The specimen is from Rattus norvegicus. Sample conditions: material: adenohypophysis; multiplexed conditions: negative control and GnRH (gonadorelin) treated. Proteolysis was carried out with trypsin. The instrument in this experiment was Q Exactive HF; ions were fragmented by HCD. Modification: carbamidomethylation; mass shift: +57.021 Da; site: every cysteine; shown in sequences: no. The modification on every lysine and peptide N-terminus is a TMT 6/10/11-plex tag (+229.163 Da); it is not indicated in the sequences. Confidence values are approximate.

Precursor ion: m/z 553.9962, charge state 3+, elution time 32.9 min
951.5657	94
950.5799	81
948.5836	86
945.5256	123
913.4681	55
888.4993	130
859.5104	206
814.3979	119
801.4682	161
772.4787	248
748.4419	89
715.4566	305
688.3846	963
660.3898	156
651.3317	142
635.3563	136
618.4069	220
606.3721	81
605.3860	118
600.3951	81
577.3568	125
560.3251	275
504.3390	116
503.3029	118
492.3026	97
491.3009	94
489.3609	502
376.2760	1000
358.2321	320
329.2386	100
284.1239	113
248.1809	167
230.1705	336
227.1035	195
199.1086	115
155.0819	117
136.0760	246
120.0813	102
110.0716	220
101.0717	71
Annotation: y1 +K 376.28, y2 +I 489.36, y3 +E 618.41, y4 +P 715.46, y4++ 358.23, y5 +G 772.48, y6 +S 859.51, b1 +V 329.24, b3 +SS 503.30, b4 +G 560.33, b5 +Q 688.38, b6 +I 801.47, b7 +S 888.50, b8 +G 945.53, y3-H2O 600.40, a5 660.39, internal GP 155.08, internal PE-CO 199.11, internal PE 227.10, internal GPE 284.12, immonium Q 101.07, tag ion 230.17
Top hit: VSSGQISGPEIK
ID confidence: 99%
Alternative assignments: nothing close
Modifications: only the fixed ones
Monoisotopic mass: 1658.9609 Da
Share of listed intensity explained: 73%
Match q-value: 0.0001
Neutral mass: 1658.967 Da
Order taken from the database: none